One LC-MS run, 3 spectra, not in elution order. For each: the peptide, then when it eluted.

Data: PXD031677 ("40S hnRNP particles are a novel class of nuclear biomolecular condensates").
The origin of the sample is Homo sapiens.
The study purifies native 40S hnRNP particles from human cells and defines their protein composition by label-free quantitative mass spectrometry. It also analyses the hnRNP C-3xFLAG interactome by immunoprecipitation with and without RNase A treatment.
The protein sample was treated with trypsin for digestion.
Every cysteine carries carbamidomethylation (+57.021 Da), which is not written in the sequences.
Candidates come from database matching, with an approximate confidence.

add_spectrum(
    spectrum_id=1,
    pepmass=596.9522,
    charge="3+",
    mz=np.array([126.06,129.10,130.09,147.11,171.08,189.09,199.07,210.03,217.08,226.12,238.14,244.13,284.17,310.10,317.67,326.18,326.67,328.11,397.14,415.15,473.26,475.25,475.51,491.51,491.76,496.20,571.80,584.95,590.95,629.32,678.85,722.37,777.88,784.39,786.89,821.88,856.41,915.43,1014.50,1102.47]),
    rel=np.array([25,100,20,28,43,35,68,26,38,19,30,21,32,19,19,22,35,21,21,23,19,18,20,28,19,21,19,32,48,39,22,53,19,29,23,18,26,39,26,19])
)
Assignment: ESESVDKVMDQKEHK
Confidence: 99%
Other contenders: none close
Peak identities: {"y1-H2O": 129.10, "y1-NH3": 130.09, "y1": 147.11, "a2": 189.09, "b2-H2O": 199.07, "b2": 217.08, "internal DK": 244.13, "y2": 284.17, "y5-H2O^2": 326.18, "y5-NH3^2": 326.67, "b3-H2O": 328.11, "b4-H2O": 415.15, "y9^2": 571.80, "precursor-H2O^3": 590.95, "y10^2": 629.32, "y11^2": 678.85, "y12^2": 722.37, "y13-H2O^2": 777.88, "y6": 784.39, "y13^2": 786.89, "b14^2": 821.88, "b8-H2O": 856.41, "y7": 915.43, "y8": 1014.50, "b10-H2O": 1102.47}
RT (min): 15.5

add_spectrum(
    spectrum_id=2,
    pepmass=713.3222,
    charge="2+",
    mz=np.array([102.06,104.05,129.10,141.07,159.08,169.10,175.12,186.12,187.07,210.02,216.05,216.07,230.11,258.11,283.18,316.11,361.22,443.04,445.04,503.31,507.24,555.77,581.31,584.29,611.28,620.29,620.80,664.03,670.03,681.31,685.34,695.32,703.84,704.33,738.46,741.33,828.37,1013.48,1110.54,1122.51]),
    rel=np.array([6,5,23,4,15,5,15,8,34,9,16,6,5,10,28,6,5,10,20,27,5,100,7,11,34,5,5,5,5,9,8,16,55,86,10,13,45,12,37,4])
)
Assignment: GEEPGKSCGYSVR
Confidence: 99%
Other contenders: none close
Peak identities: {"Imm-E": 102.06, "a2": 159.08, "y1": 175.12, "internal GK": 186.12, "b2": 187.07, "internal PGK": 283.18, "b3": 316.11, "y3": 361.22, "y9^2": 507.24, "y10^2": 555.77, "y5": 581.31, "y11-H2O^2": 611.28, "y11^2": 620.29, "y11^2+i": 620.80, "y6": 741.33, "y7": 828.37, "y9": 1013.48, "y10": 1110.54}
RT (min): 14.3

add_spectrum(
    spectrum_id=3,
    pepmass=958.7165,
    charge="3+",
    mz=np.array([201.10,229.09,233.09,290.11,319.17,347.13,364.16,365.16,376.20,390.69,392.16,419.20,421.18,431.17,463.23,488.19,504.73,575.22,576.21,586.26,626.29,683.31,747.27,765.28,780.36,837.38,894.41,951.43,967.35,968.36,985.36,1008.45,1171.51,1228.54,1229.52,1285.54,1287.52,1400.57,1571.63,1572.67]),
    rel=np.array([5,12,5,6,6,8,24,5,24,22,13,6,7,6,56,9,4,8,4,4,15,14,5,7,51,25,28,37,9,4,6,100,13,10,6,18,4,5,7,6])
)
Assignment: GGGGYGGSGDGYNGFGNDGGYGGGGPGYSGGSR
Confidence: 99%
Other contenders: none close
Peak identities: {"a4": 201.10, "b4": 229.09, "y3": 319.17, "a5": 364.16, "y4": 376.20, "y8^2": 390.69, "b5": 392.16, "y9^2": 419.20, "b6-H2O": 431.17, "y5": 463.23, "b7-H2O": 488.19, "y12^2": 504.73, "b8-H2O": 575.22, "y13^2": 586.26, "y6": 626.29, "y7": 683.31, "b10-H2O": 747.27, "b10": 765.28, "y8": 780.36, "y9": 837.38, "y10": 894.41, "y11": 951.43, "b12-H2O": 967.35, "b12": 985.36, "y12": 1008.45, "y13": 1171.51, "y14": 1228.54, "y15": 1285.54, "y16": 1400.57}
RT (min): 30.7